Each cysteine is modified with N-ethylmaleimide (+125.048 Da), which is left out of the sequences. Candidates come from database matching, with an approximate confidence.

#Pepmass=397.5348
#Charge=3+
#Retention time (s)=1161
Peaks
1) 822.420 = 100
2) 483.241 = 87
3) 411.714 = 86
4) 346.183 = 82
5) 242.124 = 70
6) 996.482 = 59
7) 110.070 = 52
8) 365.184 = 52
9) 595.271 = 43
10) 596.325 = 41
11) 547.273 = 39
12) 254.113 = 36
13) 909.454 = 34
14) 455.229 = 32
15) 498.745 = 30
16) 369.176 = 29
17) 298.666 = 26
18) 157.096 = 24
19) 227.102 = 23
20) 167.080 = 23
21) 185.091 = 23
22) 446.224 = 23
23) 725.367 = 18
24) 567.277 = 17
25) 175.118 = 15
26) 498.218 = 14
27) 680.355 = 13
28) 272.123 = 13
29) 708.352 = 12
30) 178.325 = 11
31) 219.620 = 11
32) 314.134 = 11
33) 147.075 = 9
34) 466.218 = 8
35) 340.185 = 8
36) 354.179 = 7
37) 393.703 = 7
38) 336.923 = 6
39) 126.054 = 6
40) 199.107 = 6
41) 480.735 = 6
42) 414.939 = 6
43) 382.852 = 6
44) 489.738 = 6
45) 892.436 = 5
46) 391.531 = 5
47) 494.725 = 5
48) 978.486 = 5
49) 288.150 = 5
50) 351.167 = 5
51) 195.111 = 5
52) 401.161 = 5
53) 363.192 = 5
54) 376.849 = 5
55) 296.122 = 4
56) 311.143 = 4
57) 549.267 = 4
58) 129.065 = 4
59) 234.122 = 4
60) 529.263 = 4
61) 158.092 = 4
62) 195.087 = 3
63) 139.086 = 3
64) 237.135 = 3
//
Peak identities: 822.420 -> y7, 483.241 -> y4, 411.714 -> y7++, 346.183 -> y3, 242.124 -> y4++, 996.482 -> y9, 110.070 -> immonium H, 365.184 -> y10+++, 595.271 -> b6, 596.325 -> y5, 547.273 -> y10++, 254.113 -> internal PSS-H2O, 909.454 -> y8, 455.229 -> y8++, 498.745 -> y9++, 369.176 -> b4, 298.666 -> y5++, 157.096 -> internal PS-CO, 227.102 -> internal PE, 167.080 -> internal PS-H2O, 185.091 -> internal PS, 446.224 -> y8-H2O++, 725.367 -> y6, 567.277 -> a6, 175.118 -> y1, 498.218 -> internal PSSPE, 680.355 -> a7, 272.123 -> internal PSS, 708.352 -> b7, 314.134 -> internal SPE, 466.218 -> y4-NH3, 340.185 -> internal PEI, 354.179 -> y6-H2O++, 199.107 -> internal PE-CO, 489.738 -> y9-H2O++, 391.531 -> prec-H2O+++, 351.167 -> b4-H2O, 195.111 -> b2, 296.122 -> internal SPE-H2O, 158.092 -> y1-NH3, 195.087 -> internal HG
Likeliest peptide: PPSSPEIHGNR
Confidence: near certain, 99%
Calculated mass: 1189.5840 Da
Matched intensity: 90%
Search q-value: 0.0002
Neutral mass: 1189.583 Da
Termini: one end was not made by the enzyme
Stretches of unproven order: G9-N10

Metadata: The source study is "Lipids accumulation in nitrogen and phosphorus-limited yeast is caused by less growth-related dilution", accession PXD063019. The study's record names Yarrowia lipolytica and Rhodotorula toruloides. Experimental condition: strain: IFO0880; material: cells; method: label-free data-dependent acquisition, Orbitrap Fusion Lumos. Digestion: trypsin. Fragmentation = HCD.